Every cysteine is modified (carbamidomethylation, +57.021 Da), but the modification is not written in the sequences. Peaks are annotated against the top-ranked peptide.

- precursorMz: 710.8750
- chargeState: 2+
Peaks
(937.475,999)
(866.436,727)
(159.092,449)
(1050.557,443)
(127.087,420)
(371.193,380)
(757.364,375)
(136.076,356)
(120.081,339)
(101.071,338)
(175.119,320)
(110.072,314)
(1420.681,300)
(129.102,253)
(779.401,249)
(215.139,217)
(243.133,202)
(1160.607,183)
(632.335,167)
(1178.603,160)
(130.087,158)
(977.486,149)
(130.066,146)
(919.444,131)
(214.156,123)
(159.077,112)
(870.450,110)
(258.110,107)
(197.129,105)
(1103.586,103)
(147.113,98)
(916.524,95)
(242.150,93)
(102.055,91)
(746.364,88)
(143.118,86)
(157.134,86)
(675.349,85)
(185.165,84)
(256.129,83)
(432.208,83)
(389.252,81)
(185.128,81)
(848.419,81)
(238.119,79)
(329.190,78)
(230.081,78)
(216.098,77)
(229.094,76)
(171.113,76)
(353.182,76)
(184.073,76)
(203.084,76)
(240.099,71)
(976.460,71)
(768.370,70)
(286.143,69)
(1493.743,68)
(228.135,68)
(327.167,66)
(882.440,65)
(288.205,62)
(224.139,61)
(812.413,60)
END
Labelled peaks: 175.12 y1 | 288.21 y2 | 389.25 y3 | 632.34 y5 | 779.40 y6 | 866.44 y7 | 937.48 y8 | 1050.56 y9 | 1178.60 y10 | 243.13 b2 | 371.19 b3 | 848.42 y7-H2O | 1160.61 y10-H2O | 353.18 b3-H2O | 215.14 a2 | 157.13 internal LA-CO | 159.08 internal AS | 185.13 internal LA | 214.16 internal QL-CO | 240.10 internal EQ-H2O | 242.15 internal QL | 258.11 internal EQ | 101.07 Q immonium | 102.06 E immonium | 120.08 F immonium
Peptide: LEQLASFNETLR
How sure: almost certain
Modifications: none
Chemical formula: C62H101N17O21
Mass error: -0.2 ppm
Share of listed intensity explained: 52%
Backbone bonds with an ion: 9 of 11
Measured neutral mass: 1419.735 Da

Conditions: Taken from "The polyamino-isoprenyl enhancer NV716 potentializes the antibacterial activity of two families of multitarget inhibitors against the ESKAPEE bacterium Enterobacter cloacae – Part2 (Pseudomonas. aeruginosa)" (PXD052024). Organism: Pseudomonas aeruginosa BWHPSA046. Recorded for this sample: strain: PAO1; material: total cell lysate; extract: streptavidin enrichment of desthiobiotin-clicked proteins. Enzyme: trypsin. Instrument of acquisition: Q Exactive Plus. Where isotope peaks gave a fragment's charge, it was converted to its singly charged m/z.